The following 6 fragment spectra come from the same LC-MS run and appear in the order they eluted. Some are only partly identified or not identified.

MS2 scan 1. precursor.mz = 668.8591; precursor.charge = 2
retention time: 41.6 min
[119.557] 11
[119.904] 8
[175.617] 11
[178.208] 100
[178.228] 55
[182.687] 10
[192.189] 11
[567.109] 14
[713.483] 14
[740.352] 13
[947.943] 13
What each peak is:
| m/z | ion |
|---|---|
| 740.352 | y6 |
Interpretation: LK(gg)QIYTAEEK
How sure: about even
Could also be: -

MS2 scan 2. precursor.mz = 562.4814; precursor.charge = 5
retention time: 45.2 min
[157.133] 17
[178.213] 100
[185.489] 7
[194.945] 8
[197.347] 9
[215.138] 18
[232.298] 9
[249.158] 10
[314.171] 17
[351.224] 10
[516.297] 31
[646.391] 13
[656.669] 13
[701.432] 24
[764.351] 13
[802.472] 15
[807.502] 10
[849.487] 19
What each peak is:
| m/z | ion |
|---|---|
| 215.138 | a2 |
| 314.171 | b3 |
| 351.224 | y5^2 |
| 516.297 | y9^2 |
| 701.432 | y5 |
| 802.472 | y6 |
Interpretation: LEAIEDDSVKETDSSSASAATPSK(gg)KK
How sure: less likely
Could also be: LEAIEDDSVKETDSSSASAATPSKK(gg)K (less likely)
The peaks do not settle the modification site.

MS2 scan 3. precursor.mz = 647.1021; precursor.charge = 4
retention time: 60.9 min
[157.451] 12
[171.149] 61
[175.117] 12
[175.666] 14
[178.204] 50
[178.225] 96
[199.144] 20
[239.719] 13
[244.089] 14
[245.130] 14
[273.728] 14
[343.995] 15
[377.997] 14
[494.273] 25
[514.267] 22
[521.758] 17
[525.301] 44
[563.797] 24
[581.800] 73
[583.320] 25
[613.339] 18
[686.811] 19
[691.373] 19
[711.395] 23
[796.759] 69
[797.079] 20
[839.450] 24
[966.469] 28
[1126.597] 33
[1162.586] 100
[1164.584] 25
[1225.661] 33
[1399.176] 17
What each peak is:
| m/z | ion |
|---|---|
| 171.149 | a2 |
| 175.117 | y1 |
| 199.144 | b2 |
| 494.273 | y4 |
| 525.301 | b4-NH3 |
| 581.800 | y10^2 |
| 613.339 | b11^2 |
| 966.469 | y8 |
| 1162.586 | y10 |
| 1225.661 | b11 |
Interpretation: VVTK(gg)TFHGAGLVVPVDKNDVGYR
How sure: highly likely
Could also be: -

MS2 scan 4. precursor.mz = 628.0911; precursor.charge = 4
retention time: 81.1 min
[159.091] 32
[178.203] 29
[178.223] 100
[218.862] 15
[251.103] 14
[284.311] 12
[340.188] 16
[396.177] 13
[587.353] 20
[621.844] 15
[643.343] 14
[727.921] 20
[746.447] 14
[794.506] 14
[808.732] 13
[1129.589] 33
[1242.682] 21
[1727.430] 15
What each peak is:
| m/z | ion |
|---|---|
| 159.091 | W immonium |
| 340.188 | PEL internal |
| 587.353 | y5 |
| 621.844 | y10^2 |
| 643.343 | b6 |
| 727.921 | y12^2 |
| 1129.589 | y9 |
| 1242.682 | y10 |
Interpretation: KNEGLTWPELVIGDK(gg)QGELIR
How sure: highly likely
Could also be: -

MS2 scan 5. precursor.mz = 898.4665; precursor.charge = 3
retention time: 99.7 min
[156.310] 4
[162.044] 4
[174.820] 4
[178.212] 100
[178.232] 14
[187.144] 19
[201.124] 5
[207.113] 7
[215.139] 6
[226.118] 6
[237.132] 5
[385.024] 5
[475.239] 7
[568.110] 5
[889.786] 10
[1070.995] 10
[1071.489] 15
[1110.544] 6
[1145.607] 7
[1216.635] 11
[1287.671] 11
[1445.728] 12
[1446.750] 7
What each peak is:
| m/z | ion |
|---|---|
| 187.144 | a2 |
| 215.139 | b2 |
| 475.239 | y3 |
| 1145.607 | y8 |
| 1216.635 | y9 |
| 1287.671 | y10 |
| 1445.728 | y12 |
Interpretation: TLSFSSDNIAVLSAAADSIK(gg)IWNR
How sure: highly likely
Could also be: -

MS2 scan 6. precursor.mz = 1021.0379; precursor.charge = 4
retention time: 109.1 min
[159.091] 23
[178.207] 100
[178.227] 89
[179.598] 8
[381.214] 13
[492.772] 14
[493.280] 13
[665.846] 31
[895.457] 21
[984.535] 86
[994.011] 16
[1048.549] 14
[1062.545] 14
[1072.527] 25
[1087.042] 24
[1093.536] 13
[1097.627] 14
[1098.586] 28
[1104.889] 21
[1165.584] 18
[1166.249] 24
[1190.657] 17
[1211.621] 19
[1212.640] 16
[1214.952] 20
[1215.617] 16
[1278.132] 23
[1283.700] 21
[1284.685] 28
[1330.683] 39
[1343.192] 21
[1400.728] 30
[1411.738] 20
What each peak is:
| m/z | ion |
|---|---|
| 159.091 | W immonium |
| 492.772 | y9^2 |
| 984.535 | y9 |
| 994.011 | b16^2 |
| 1087.042 | b17^2 |
| 1093.536 | b8 |
| 1097.627 | y10 |
| 1283.700 | y11 |
| 1411.738 | y12 |
Interpretation: K(gg)NTPFLYDLVMTHALQWPSLTVQWLPEVTKPEGK
How sure: about even
Could also be: -

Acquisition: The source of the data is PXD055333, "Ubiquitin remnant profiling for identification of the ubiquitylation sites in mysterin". Species of origin: Homo sapiens. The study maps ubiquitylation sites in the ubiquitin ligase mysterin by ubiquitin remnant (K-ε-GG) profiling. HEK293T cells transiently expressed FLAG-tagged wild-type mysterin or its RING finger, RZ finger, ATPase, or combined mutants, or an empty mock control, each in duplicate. Sample conditions: strain: HEK293T; material: cells; genotype: mysterin RING finger mutant (H4014N) overexpression; extract: K-ε-GG ubiquitin remnant peptide enrichment. Protein cleavage by trypsin. Recorded with HCD fragmentation (instrument: Orbitrap Fusion Lumos).